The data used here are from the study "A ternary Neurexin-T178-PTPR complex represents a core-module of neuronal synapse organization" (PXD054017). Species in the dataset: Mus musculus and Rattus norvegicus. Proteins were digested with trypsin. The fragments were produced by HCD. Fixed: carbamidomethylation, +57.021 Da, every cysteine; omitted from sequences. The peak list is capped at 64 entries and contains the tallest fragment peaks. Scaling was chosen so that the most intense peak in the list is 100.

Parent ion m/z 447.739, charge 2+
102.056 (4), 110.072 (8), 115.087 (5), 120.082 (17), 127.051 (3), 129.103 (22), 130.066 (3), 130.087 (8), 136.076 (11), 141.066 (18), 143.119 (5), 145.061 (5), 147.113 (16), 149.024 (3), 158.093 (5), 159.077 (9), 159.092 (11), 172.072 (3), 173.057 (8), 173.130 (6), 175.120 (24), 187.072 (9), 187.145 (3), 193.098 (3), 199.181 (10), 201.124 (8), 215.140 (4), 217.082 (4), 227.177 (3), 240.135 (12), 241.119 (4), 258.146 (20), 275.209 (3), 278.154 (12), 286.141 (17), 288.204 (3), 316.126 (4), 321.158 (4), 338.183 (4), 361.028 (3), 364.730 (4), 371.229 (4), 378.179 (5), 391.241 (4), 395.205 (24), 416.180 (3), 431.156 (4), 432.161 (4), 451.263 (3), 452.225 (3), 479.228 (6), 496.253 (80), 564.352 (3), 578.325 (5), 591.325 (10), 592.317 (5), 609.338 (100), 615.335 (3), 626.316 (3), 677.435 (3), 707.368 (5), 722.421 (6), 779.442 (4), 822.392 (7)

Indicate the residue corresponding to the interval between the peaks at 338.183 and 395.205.
The gap amounts to 57.022; the matching residue is glycine (G) at residue mass 57.021.

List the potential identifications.
#1 N(+0.98)GILTGYR	99%

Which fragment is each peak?
* 175.120 = y1
* 338.183 = y2
* 395.205 = y3
* 496.253 = y4
* 609.338 = y5
* 722.421 = y6
* 779.442 = y7
* 173.057 = b2
* 286.141 = b3
* 158.093 = y1-NH3
* 321.158 = y2-NH3
* 378.179 = y3-NH3
* 479.228 = y4-NH3
* 591.325 = y5-H2O
* 592.317 = y5-NH3
* 145.061 = a2
* 258.146 = a3
* 141.066 = internal TG-H2O
* 159.077 = internal TG
* 187.145 = internal LT-CO
* 199.181 = internal IL-CO
* 215.140 = internal LT
* 227.177 = internal IL
* 136.076 = imm. Y

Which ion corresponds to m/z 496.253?
The signal at m/z 496.253 corresponds to y4, namely the last 4 residues (TGYR), charge 1+.

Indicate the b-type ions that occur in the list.
b2 and b3.

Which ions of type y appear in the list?
y1, y2, y3, y4, y5, y6 and y7.

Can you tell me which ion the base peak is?
m/z: 609.338 | Ion: y5 | Description: the last 5 residues (LTGYR), charge 1+